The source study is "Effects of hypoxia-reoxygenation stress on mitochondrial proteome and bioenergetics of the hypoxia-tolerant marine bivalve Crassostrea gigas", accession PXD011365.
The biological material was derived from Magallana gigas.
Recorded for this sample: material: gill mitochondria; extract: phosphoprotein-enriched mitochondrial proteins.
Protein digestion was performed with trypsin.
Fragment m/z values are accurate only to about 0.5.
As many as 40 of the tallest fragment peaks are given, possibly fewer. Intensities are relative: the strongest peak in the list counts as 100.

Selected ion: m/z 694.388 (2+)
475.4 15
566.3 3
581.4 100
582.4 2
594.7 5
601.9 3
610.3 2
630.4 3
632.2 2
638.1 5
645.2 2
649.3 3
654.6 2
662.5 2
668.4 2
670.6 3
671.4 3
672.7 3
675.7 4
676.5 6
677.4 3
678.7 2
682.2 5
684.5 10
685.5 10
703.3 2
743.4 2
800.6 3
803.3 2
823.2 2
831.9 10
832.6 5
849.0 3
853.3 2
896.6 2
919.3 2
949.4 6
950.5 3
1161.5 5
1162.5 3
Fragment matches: {"610.3": "y(5)", "949.4": "y(8) +PLE", "475.4": "y(8) 2+", "1161.5": "y(10) +PD", "581.4": "y(10) 2+", "649.3": "b(6)", "685.5": "precursor-H2O 2+", "950.5": "y(8) isotope", "1162.5": "y(10) isotope"}
First choice: ILPDPLEVQHAR
P(correct): 90%
PTMs: none | Formula: C62H102N18O18 | Theoretical neutral mass: 1386.7619 Da | Explained intensity: 59% | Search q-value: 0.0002 | Measured neutral mass: 1386.761 Da | Order taken from the database: P3-D4, P5-L6, V8-R12